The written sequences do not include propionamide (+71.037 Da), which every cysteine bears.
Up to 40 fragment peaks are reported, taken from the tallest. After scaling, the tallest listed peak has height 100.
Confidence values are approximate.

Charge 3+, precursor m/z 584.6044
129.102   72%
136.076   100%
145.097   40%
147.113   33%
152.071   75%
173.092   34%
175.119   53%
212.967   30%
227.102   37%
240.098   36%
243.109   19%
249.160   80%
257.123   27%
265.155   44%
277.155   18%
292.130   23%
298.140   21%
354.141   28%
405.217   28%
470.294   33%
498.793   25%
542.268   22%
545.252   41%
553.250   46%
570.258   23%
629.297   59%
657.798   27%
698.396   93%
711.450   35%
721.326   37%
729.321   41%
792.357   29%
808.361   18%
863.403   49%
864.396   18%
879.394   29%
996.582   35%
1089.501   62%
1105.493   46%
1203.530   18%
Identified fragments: -
Proposed peptide: unassigned

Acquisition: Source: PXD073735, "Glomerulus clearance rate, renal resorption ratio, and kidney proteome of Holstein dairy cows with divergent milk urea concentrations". The analysed material came from Bos taurus. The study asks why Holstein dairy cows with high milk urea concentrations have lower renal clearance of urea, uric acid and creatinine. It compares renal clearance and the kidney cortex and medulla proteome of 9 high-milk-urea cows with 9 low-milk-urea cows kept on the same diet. The sample: strain: German Holstein; material: kidney cortex and medulla; medium: total mixed ration, 15% crude protein. Protein digestion was performed with trypsin. Acquired on Q Exactive HF.